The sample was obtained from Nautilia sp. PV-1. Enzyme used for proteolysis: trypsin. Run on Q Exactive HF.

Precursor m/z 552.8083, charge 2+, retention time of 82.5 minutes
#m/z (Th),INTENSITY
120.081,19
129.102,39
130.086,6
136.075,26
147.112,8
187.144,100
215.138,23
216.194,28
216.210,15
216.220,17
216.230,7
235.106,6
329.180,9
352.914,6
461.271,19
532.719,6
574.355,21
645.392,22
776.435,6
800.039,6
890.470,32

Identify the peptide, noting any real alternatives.
TLNMALSQVK (prob. 0.99)

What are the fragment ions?
147.112: y1 +K; 461.271: y4 +SQV; 574.355: y5 +L; 645.392: y6 +A; 776.435: y7 +M; 890.470: y8 +N; 215.138: b2 +TL; 329.180: b3 +N; 129.102: y1-H2O; 130.086: y1-NH3; 187.144: a2

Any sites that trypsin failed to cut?
Zero missed sites.

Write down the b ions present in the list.
b2 and b3.

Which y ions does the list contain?
y1, y4, y5, y6, y7 and y8.